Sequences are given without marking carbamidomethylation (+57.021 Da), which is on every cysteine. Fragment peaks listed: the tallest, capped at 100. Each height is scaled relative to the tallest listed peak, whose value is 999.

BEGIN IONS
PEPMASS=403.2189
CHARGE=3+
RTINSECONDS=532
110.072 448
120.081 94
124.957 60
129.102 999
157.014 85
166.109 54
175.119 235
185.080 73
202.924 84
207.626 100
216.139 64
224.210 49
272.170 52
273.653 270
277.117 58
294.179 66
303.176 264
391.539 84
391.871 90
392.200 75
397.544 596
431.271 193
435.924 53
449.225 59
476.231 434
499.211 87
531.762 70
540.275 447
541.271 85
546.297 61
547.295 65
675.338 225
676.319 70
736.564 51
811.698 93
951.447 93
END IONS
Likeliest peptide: KKFEEDKQR - 99%
Modifications: none
Monoisotopic mass: 1206.6357 Da
Error: -0.7 ppm
Cleavages seen: 7 of 8
Measured neutral mass: 1206.635 Da
Residues whose order the peaks leave open: F3-E4
Identified fragments: imm F 120.08; b2 2+ 129.10; y1 175.12; y3-NH3 2+ 207.63; y3 2+ 216.14; y4 2+ 273.65; internal-FE 277.12; y2 303.18; prec-NH3 3+ 397.54; y3 431.27; y7 2+ 476.23; y8-NH3 2+ 531.76; y8 2+ 540.28; y4 546.30; y5 675.34; y7 951.45

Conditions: The specimen is from Homo sapiens. The sample: strain: HEK293T; medium: DMEM with 10% fetal calf serum and 2 mM glutamine; method: Q Exactive, HCD, label-free. Peptides were produced with trypsin as the protease. Frag. method: HCD.